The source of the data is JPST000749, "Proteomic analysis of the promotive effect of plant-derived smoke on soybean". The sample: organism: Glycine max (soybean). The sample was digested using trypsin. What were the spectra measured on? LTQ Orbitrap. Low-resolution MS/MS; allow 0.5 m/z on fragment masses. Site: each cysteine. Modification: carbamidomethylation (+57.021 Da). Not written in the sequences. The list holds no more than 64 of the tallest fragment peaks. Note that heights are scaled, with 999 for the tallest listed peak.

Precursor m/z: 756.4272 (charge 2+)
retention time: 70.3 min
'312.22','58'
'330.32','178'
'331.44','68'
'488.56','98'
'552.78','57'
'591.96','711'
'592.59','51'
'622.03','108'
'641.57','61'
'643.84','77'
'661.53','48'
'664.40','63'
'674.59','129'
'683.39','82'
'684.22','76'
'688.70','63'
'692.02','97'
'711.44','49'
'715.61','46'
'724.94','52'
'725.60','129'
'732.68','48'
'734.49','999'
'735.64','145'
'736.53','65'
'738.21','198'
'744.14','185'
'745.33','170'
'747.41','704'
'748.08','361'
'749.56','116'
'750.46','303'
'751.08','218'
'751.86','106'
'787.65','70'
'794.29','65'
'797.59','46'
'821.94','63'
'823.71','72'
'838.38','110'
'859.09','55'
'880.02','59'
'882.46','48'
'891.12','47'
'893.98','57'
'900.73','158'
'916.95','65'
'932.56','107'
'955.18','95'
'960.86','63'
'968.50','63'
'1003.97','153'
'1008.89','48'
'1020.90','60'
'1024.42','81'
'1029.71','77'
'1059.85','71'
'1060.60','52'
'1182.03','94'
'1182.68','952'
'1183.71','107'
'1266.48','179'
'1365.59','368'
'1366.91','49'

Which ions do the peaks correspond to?
488.56 = y4, 674.59 = y5 +W, 787.65 = y6 +I, 900.73 = y7 +L, 1182.68 = y10 +PGQ, 591.96 = y10 2+, 641.57 = y11 2+ +V, 692.02 = y12 2+ +T, 330.32 = b3 +[+42.0106]-STV, 725.60 = b7, 838.38 = b8 +I, 1365.59 = b12, 312.22 = b3-H2O, 747.41 = precursor-H2O 2+, 1183.71 = y10 isotope

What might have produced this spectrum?
[+42.0106]-STVPGQLIWEIVK
Confidence: confident